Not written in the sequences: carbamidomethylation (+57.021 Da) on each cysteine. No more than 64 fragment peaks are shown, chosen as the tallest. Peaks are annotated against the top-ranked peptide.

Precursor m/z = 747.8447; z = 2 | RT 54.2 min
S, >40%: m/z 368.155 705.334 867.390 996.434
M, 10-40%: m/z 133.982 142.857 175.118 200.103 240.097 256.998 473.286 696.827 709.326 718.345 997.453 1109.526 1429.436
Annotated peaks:
y1: 175.118
y6: 709.326
y8: 867.390
y9: 996.434
y10: 1109.526
b2-H2O: 240.097
b3-H2O: 368.155
Best candidate: EQQLESAGNTFDR (confidence 90%)
Elemental formula: C61H95N19O25; Calculated mass: 1493.6746 Da; Explained intensity: 53%; Measured neutral mass: 1493.675 Da; Residues whose order the peaks leave open: E1-Q3, S6-A7, G8-D12

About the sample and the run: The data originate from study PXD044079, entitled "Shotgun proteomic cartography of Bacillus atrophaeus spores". The sample was sourced from Bacillus atrophaeus ATCC 9372. Conditions of this sample: strain: ATCC 9372; material: spores; extract: SDS-PAGE single band, trypsin digest. The protease used was trypsin. MS instrument: Q Exactive HF.